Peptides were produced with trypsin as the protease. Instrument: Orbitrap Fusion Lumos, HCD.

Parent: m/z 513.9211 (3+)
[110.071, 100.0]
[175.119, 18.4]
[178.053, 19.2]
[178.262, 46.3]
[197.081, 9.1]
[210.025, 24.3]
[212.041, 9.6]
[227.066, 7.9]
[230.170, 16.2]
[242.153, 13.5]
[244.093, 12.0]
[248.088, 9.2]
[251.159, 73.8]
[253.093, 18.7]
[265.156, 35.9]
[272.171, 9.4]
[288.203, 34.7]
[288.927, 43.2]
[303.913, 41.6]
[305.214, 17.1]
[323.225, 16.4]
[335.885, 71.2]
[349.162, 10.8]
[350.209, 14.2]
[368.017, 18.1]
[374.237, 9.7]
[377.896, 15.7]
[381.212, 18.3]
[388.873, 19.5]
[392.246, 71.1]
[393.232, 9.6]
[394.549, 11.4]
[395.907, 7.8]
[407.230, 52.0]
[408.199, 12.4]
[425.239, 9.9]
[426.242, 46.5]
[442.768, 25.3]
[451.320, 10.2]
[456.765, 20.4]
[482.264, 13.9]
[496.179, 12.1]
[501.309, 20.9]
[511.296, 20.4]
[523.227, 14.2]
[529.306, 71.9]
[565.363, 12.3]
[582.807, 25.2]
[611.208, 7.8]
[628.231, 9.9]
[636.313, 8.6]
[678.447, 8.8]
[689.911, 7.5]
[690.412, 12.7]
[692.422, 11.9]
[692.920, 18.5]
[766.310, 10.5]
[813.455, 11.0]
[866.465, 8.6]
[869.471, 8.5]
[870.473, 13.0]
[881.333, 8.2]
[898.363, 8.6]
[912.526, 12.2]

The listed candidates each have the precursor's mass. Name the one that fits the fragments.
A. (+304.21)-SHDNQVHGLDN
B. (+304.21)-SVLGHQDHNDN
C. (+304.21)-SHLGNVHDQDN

C, that is, (+304.21)-SHLGNVHDQDN.

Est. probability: 99%
What each peak is: 110.071 is imm. H, 529.306 is b2, 392.246 is b1, 407.230 is b5(2+), 265.156 is b2(2+), 582.807 is b8(2+), 501.309 is a2, 456.765 is b6(2+), 511.296 is b2-H2O, 305.214 is cleaved tag, 350.209 is b4(2+), 408.199 is int GNVH, 912.526 is b6, 496.179 is int HDQD, 813.455 is b5, 628.231 is y5, 248.088 is y2, 898.363 is y8, 881.333 is y8-NH3, 611.208 is y5-NH3